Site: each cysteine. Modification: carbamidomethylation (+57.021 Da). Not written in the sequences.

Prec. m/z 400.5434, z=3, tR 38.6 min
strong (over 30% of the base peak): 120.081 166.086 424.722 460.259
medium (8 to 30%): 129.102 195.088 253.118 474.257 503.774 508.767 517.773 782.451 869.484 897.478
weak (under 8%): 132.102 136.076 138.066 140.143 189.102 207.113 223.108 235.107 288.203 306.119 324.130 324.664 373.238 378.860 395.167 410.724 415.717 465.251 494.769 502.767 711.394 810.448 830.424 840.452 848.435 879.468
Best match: HGEAPRISVSF
Certainty: 99%
Mods: none | Elemental formula: C53H82N16O16 | Calculated monoisotopic mass: 1198.6095 Da | Precursor error: -0.9 ppm | Explained intensity: 69% | Backbone bonds with an ion: 7 of 10 | Source protein: Eukaryotic translation initiation factor 3 subunit B (EIF3B, P55884) | Precursor neutral mass: 1198.608 Da | Residues whose order the peaks leave open: H1-G2, P5-R6, I7-S8
Interpreted peaks:
120.08 imm F
166.09 y1
195.09 b2
235.11 y2-H2O
253.12 y2
306.12 b3-H2O
324.13 b3
324.66 b6^2
395.17 b4
415.72 b8-H2O^2
424.72 b8^2
465.25 b9-H2O^2
474.26 b9^2
508.77 b10-H2O^2
517.77 b10^2
830.42 b8-H2O
848.44 b8

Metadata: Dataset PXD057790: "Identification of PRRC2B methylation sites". Organism(s): Homo sapiens. The sample: strain: HEK 293T; extract: chymotrypsin digest. The peptides result from digestion with chymotrypsin. Fragment spectra were generated by HCD and measured on Q Exactive.